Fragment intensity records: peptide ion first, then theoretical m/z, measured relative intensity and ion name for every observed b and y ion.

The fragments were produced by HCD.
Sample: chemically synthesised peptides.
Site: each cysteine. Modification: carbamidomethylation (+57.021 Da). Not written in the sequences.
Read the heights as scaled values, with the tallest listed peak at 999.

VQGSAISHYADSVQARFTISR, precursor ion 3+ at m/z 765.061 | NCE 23
175.119 = 68 y1+
228.134 = 497 b2+
285.156 = 82 b3+
372.188 = 61 b4+
443.225 = 86 b5+
556.309 = 92 b6+
565.267 = 38 b11++
582.828 = 428 y10++
608.783 = 177 b12++
640.341 = 38 y11++
675.860 = 106 y12++
757.392 = 300 y13++
825.921 = 239 y14++
869.437 = 629 y15++
925.979 = 253 y16++
961.498 = 166 y17++
1005.014 = 65 y18++
1033.524 = 999 y19++
1129.527 = 111 b11+
1216.559 = 81 b12+

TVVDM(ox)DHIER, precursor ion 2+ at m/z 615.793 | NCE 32
175.119 = 282 y1+
201.123 = 999 b2+
304.162 = 190 y2+
408.687 = 135 y6++
417.246 = 145 y3+
466.201 = 284 y7++
515.735 = 728 y8++
554.305 = 543 y4+
565.269 = 150 y9++
669.331 = 255 y5+
816.367 = 272 y6+
931.394 = 590 y7+
1030.462 = 791 y8+

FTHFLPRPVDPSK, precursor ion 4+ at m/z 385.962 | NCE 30
147.113 = 378 y1+
166.102 = 54 y3++
234.145 = 353 y2+
299.171 = 167 y8+++
300.501 = 25 b7+++
331.198 = 999 y3+
332.852 = 20 b8+++
385.889 = 26 y10+++
386.182 = 461 b3+
431.575 = 85 y11+++
448.253 = 286 y8++
450.248 = 44 b7++
465.258 = 90 y12+++
498.774 = 17 b8++
504.795 = 56 y9++
533.251 = 94 b4+
545.293 = 29 y5+
548.309 = 66 b9++
578.330 = 122 y10++
605.822 = 59 b10++
642.346 = 60 y6+
646.335 = 24 b5+
895.500 = 69 y8+

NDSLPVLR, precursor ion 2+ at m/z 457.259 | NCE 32
175.119 = 114 y1+
230.077 = 273 b2+
242.666 = 125 y4++
288.203 = 31 y2+
299.208 = 6 y5++
317.109 = 84 b3+
387.271 = 34 y3+
400.237 = 5 y7++
484.324 = 999 y4+
597.408 = 163 y5+
684.440 = 404 y6+
799.467 = 86 y7+

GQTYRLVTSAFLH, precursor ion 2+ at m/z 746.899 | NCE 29
156.077 = 999 y1+
186.087 = 21 b2+
269.161 = 243 y2+
287.135 = 8 b3+
416.229 = 60 y3+
460.253 = 4 b8++
487.266 = 21 y4+
503.769 = 18 b9++
539.288 = 43 b10++
574.298 = 23 y5+
606.299 = 14 b5+
612.822 = 23 b11++
654.359 = 8 y11++
669.364 = 9 b12++
675.346 = 34 y6+
718.388 = 4 y12++
719.383 = 14 b6+
774.414 = 11 y7+
818.452 = 39 b7+
887.499 = 6 y8+
919.500 = 22 b8+
1006.532 = 24 b9+
1043.600 = 4 y9+
1077.569 = 148 b10+
1206.663 = 5 y10+
1224.637 = 258 b11+
1307.711 = 9 y11+
1337.721 = 445 b12+

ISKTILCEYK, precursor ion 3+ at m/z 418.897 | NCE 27
147.113 = 114 y1+
201.123 = 49 b2+
272.179 = 6 b5++
300.128 = 42 y4++
310.176 = 304 y2+
328.721 = 6 b6++
329.218 = 33 b3+
356.670 = 37 y5++
430.266 = 102 b4+
439.219 = 79 y3+
527.784 = 168 y8++
543.350 = 121 b5+
571.300 = 999 y9++
599.249 = 600 y4+
656.434 = 18 b6+
712.333 = 367 y5+
825.417 = 233 y6+
926.465 = 740 y7+
945.507 = 7 b8+
1054.560 = 4 y8+

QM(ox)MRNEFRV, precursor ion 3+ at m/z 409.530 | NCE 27
118.086 = 168 y1+
274.187 = 78 y2+
410.725 = 465 y6++
421.256 = 399 y3+
476.245 = 999 y7++
549.763 = 167 y8++
550.298 = 113 y4+
555.253 = 84 b8++
664.341 = 130 y5+

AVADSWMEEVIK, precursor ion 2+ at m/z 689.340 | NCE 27
147.113 = 114 y1+
171.113 = 579 b2+
242.150 = 134 b3+
260.197 = 94 y2+
357.177 = 50 b4+
359.265 = 24 y3+
444.209 = 54 b5+
488.308 = 63 y4+
511.255 = 22 y8++
604.287 = 25 y10++
617.350 = 145 y5+
630.288 = 22 b6+
748.391 = 363 y6+
934.470 = 282 y7+
1021.502 = 372 y8+
1136.529 = 411 y9+
1207.566 = 999 y10+

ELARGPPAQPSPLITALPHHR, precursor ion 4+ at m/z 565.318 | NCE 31
175.119 = 330 y1+
225.122 = 65 y3++
243.134 = 112 b2+
273.648 = 79 y4++
312.178 = 90 y2+
312.677 = 117 b6++
353.214 = 52 y9+++
361.203 = 52 b7++
385.565 = 203 y10+++
396.722 = 82 b8++
416.233 = 114 y7++
446.926 = 90 y12+++
449.237 = 85 y3+
460.751 = 85 b9++
470.272 = 98 b4+
472.775 = 197 y8++
509.277 = 697 b10++
527.294 = 58 b5+
529.317 = 81 y9++
546.290 = 999 y4+
577.843 = 805 y10++
621.359 = 156 y11++
624.346 = 76 b6+
659.374 = 232 y5+
669.886 = 561 y12++
730.411 = 259 y6+
792.436 = 468 b8+
800.446 = 24 b16++
831.458 = 570 y7+
920.495 = 337 b9+
944.542 = 247 y8+
1057.626 = 56 y9+
1154.679 = 71 y10+

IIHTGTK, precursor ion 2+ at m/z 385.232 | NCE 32
147.113 = 584 y1+
227.175 = 100 b2+
272.148 = 630 y5++
305.182 = 375 y3+
328.690 = 117 y6++
364.234 = 97 b3+
406.230 = 913 y4+
543.289 = 999 y5+
656.373 = 432 y6+

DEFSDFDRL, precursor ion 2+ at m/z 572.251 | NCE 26
132.102 = 39 y1+
245.077 = 784 b2+
288.203 = 54 y2+
392.145 = 144 b3+
403.230 = 69 y3+
450.217 = 201 y7++
479.177 = 38 b4+
550.298 = 213 y4+
594.204 = 18 b5+
665.325 = 354 y5+
752.357 = 999 y6+
899.426 = 881 y7+
1012.401 = 26 b8+

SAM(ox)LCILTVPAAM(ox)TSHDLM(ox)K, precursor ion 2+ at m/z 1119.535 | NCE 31
147.113 = 349 y1+
306.112 = 362 b3+
419.196 = 214 b4+
579.227 = 253 b5+
692.311 = 383 b6+
746.350 = 114 y6+
805.395 = 183 b7+
966.983 = 104 y17++
1005.511 = 151 b9+
1065.470 = 94 y9+
1233.560 = 999 y11+
1332.629 = 296 y12+
1433.676 = 291 y13+
1546.760 = 190 y14+

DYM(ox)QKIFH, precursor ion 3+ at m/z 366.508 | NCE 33
156.077 = 999 y1+
208.618 = 8 y3++
272.666 = 16 y4++
279.098 = 5 b2+
303.145 = 283 y2+
336.695 = 14 y5++
410.213 = 187 y6++
416.229 = 141 y3+
426.133 = 5 b3+
491.744 = 21 y7++
544.324 = 75 y4+
672.383 = 25 y5+

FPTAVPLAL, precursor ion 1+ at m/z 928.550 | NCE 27
203.139 = 15 y2+
245.128 = 23 b2+
316.223 = 15 y3+
346.176 = 27 b3+
413.276 = 694 y4+
417.213 = 212 b4+
512.344 = 65 y5+
516.282 = 999 b5+
583.381 = 9 y6+
613.334 = 32 b6+
726.419 = 100 b7+
781.482 = 17 y8+
797.456 = 194 b8+